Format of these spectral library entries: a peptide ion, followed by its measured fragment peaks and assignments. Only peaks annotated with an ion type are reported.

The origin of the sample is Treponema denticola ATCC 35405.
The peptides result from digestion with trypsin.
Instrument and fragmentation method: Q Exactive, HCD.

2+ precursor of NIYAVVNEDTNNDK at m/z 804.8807
129.102;6 = y1-H2O
130.086;2 = y1-NH3
136.076;28 = Imm-Y
143.118;2 = int. AV-CO
147.113;4 = y1
171.113;3 = int. AV
171.149;2 = int. VV-CO
199.144;2 = int. VV
200.139;100 = a2
207.113;8 = int. YA-CO
214.119;4 = int. VN
216.098;3 = int. TN
228.134;44 = b2
235.108;20 = int. YA
244.093;4 = int. NE
249.160;2 = int. IY-CO
262.140;5 = y2
277.155;2 = int. IY
313.187;2 = int. VVN
334.176;8 = int. YAV
343.161;2 = int. VNE
358.174;3 = y3-H2O
359.119;3 = int. NED
359.158;4 = y3-NH3
373.186;4 = b3-H2O
374.169;3 = b3-NH3
376.184;10 = y3
391.198;26 = b3
458.188;2 = int. VNED
460.165;2 = int. NEDT
462.235;12 = b4
473.200;5 = y4-NH3
490.225;10 = y4
561.303;3 = b5
574.252;4 = y5-NH3
591.274;16 = y5
689.273;3 = y6-NH3
706.301;10 = y6
817.332;2 = y7-H2O
818.320;2 = y7-NH3
835.342;6 = y7
932.361;5 = y8-NH3
949.386;14 = y8
1031.427;3 = y9-NH3
1048.454;13 = y9
1147.522;6 = y10
1218.564;5 = y11
1381.633;4 = y12
Reliability: 99%

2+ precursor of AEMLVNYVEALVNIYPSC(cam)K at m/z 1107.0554
129.102;9 = y1-H2O
136.076;12 = Imm-Y
147.113;8 = y1
173.092;9 = a2
185.129;5 = int. AL
185.165;5 = int. LV-CO
201.087;56 = b2
201.124;5 = int. VE-CO
213.160;5 = int. LV
214.119;10 = int. VN
217.137;11 = int. ML-CO
228.135;5 = int. NI
229.118;4 = int. VE
245.132;11 = int. ML
250.119;5 = int. NY-CO
261.090;6 = int. EM
278.114;9 = int. NY
300.155;13 = int. VEA
307.144;24 = y2
314.171;5 = int. EAL
327.111;8 = int. PSC(cam)-H2O
327.203;12 = int. LVN
332.128;54 = b3
344.202;4 = int. MLV
345.123;6 = int. PSC(cam)
374.174;5 = int. EML
377.183;12 = int. VNY
391.200;4 = int. NIY
394.176;16 = y3
413.243;7 = int. VEAL
417.218;9 = a4
445.208;16 = b4
463.220;5 = int. YVEA
473.217;13 = y4-H2O
490.269;4 = int. LVNY
491.229;100 = y4
506.225;4 = int. NYVE
544.281;6 = b5
636.280;6 = y5-H2O
641.292;5 = b6-NH3
654.292;38 = y5
767.377;6 = y6
821.385;5 = b7
881.420;13 = y7
980.487;6 = y8
1293.651;5 = y11
1392.719;5 = y12
Reliability: 99%

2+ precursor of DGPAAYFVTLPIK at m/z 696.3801
120.081;14 = Imm-F
127.087;7 = int. GP-CO
129.102;16 = y1-H2O
130.086;13 = y1-NH3
136.076;14 = Imm-Y
141.102;18 = int. PA-CO
147.113;31 = y1
155.082;11 = int. GP
169.097;24 = int. PA
183.114;4 = int. VT-H2O
183.149;32 = int. LP-CO
201.124;6 = int. VT
207.113;4 = int. AY-CO
211.144;27 = int. LP
219.149;5 = int. FV-CO
226.119;12 = int. GPA
235.108;6 = int. AY
240.134;19 = int. PAA
247.145;7 = int. FV
252.098;17 = b3-H2O
260.197;10 = y2
270.109;45 = b3
283.145;10 = int. YF-CO
311.139;19 = int. YF
313.151;11 = a4
323.135;15 = b4-H2O
330.181;15 = int. FVT-H2O
339.238;4 = y3-H2O
341.146;14 = b4
348.193;12 = int. FVT
357.250;100 = y3
382.177;8 = int. AYF
394.174;7 = b5-H2O
410.207;6 = int. YFV
412.184;13 = b5
470.334;15 = y4
511.254;5 = int. YFVT
571.383;13 = y5
670.452;9 = y6
817.518;15 = y7
980.583;16 = y8
1051.618;9 = y9
Reliability: 99%

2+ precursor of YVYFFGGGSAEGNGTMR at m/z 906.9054
120.081;28 = Imm-F
136.076;100 = Imm-Y
158.093;3 = y1-NH3
175.119;18 = y1
205.098;3 = int. FG
235.144;70 = a2
263.139;71 = b2
267.149;9 = int. FF-CO
283.144;40 = int. YF-CO
295.144;6 = int. FF
306.160;3 = y2
311.139;25 = int. YF
410.207;6 = int. VYF
426.203;20 = b3
458.208;6 = int. YFF
464.230;5 = y4
561.244;3 = y5-NH3
578.271;3 = y5
635.294;28 = y6
764.336;10 = y7
835.375;8 = y8
922.406;8 = y9
979.427;11 = y10
1036.448;19 = y11
1075.457;4 = y12-H2O
1076.450;5 = y12-NH3
1093.470;65 = y12
1222.524;3 = y13-H2O
1223.521;4 = y13-NH3
1240.539;41 = y13
1387.608;18 = y14
1550.672;9 = y15
Reliability: 99%